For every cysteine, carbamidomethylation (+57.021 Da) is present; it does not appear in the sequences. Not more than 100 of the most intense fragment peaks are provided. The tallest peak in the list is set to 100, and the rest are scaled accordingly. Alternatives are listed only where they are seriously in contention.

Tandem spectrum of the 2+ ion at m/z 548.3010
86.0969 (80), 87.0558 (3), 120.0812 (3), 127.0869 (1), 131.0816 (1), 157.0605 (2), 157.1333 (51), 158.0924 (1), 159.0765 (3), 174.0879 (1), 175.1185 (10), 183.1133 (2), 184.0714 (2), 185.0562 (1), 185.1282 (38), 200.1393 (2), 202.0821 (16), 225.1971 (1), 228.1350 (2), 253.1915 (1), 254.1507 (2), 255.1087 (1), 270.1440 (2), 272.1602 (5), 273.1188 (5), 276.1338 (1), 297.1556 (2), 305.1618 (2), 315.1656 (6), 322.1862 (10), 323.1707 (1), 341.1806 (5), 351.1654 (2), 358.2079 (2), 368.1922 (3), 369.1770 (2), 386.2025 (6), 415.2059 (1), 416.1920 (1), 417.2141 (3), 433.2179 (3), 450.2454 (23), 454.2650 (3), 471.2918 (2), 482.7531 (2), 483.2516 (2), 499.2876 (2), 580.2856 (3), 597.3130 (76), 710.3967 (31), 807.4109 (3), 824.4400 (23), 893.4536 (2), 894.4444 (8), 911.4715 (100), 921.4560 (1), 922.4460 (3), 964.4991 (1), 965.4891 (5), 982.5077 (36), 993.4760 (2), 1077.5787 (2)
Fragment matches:
* 175.1185 = y1
* 322.1862 = y2
* 450.2454 = y3
* 597.3130 = y4
* 710.3967 = y5
* 824.4400 = y6
* 911.4715 = y7
* 982.5077 = y8
* 185.1282 = b2
* 272.1602 = b3
* 386.2025 = b4
* 499.2876 = b5
* 158.0924 = y1-NH3
* 305.1618 = y2-NH3
* 433.2179 = y3-NH3
* 580.2856 = y4-NH3
* 807.4109 = y6-NH3
* 893.4536 = y7-H2O
* 894.4444 = y7-NH3
* 964.4991 = y8-H2O
* 965.4891 = y8-NH3
* 482.7531 = y8-H2O++
* 254.1507 = b3-H2O
* 368.1922 = b4-H2O
* 369.1770 = b4-NH3
* 157.1333 = a2
* 358.2079 = a4
* 471.2918 = a5
* 131.0816 = internal AS-CO
* 159.0765 = internal AS
* 174.0879 = internal SN-CO
* 184.0714 = internal SN-H2O
* 200.1393 = internal NL-CO
* 202.0821 = internal SN
* 228.1350 = internal NL
* 255.1087 = internal ASN-H2O
* 273.1188 = internal ASN
* 276.1338 = internal FQ
* 297.1556 = internal SNL-H2O
* 315.1656 = internal SNL
* 86.0969 = immonium L/I
* 87.0558 = immonium N
* 120.0812 = immonium F
Rank 1: LASNLFQFR [99%]
Monoisotopic mass: 1094.5873 Da; Explained intensity: 94%; Bond coverage: 8 of 8; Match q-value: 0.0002; From protein: Isocitrate lyase (PA2634, Q9I0K4); Location: 318-326; Species: Pseudomonas aeruginosa; Observed mass: 1094.587 Da; Residues whose order the peaks leave open: none

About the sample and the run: Organism(s): Pseudomonas aeruginosa BWHPSA046. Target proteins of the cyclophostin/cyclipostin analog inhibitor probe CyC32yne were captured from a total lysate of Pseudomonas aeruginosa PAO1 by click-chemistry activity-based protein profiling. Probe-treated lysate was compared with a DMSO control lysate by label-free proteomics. The sample was digested using trypsin. The experiment used Q Exactive Plus as its mass spectrometer. Multiply charged fragments may be listed at their singly charged m/z, since the data were charge-deconvoluted.